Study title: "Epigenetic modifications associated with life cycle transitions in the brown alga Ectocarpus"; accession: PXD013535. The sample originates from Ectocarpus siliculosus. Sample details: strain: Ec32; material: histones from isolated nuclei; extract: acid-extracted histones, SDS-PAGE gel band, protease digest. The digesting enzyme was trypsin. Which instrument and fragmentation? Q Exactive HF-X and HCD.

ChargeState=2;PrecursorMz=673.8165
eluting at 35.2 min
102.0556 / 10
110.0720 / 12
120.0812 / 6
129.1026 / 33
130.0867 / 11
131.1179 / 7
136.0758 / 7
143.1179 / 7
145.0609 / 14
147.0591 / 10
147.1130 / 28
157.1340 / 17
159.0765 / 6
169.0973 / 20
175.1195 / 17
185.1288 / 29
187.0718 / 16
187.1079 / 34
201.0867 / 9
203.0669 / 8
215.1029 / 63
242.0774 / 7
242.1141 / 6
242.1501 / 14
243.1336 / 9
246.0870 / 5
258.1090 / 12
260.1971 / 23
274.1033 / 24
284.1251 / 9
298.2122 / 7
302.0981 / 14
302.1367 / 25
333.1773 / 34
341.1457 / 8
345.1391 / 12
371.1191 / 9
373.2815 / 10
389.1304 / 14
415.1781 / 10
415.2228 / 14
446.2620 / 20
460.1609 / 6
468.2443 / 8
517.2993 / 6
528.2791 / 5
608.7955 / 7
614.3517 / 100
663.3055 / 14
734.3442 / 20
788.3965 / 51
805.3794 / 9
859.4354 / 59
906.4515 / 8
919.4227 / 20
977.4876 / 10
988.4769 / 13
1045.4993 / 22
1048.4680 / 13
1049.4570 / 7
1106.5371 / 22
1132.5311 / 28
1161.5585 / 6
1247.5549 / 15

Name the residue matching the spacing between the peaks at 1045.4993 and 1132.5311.
Gap: 87.0318 | Match: serine (S) | Residue mass: 87.0320

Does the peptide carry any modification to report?
Yes - propionamide on C7.

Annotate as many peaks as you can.
147.11 → y1
333.18 → y3
446.26 → y4
517.30 → y5
614.35 → y6
788.40 → y7
859.44 → y8
988.48 → y9
1045.50 → y10
1132.53 → y11
1247.55 → y12
215.10 → b2
302.14 → b3
129.10 → y1-H2O
130.09 → y1-NH3
284.13 → b3-H2O
341.15 → b4-H2O
187.11 → a2
145.06 → internal SG
157.13 → internal AL-CO
159.08 → internal GE-CO
169.10 → internal PA
185.13 → internal AL
187.07 → internal GE
201.09 → internal EA
203.07 → internal DS
242.15 → internal ALG
258.11 → internal GEA
274.10 → internal SGE
345.14 → internal SGEA
389.13 → internal DSGE
468.24 → internal PALGE
102.06 → immonium E

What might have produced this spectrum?
VDSGEAC(pam)PALGEK, probable